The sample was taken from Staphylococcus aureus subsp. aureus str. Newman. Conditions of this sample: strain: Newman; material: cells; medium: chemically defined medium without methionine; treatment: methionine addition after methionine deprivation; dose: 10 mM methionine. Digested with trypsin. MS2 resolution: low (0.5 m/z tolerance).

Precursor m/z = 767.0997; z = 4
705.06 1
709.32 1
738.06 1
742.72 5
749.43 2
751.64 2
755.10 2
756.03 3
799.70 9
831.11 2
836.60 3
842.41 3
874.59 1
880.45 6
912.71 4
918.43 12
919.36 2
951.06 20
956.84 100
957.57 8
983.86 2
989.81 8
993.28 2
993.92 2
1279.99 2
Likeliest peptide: VVDNNQGGGTHYYPNNHGKFDSQPEYK
Assignment confidence: very likely
Modified residues: none
Calculated mass: 3064.3700 Da
Precursor mass error: -0.1 ppm
Share of listed intensity explained: 62%
Cleavages seen: 4 of 26
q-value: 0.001
Matched peaks: 799.70 y21 3+ or b15-H2O 2+, 831.11 y14 2+, 918.43 y24 3+, 956.84 y25 3+, 993.92 y16 2+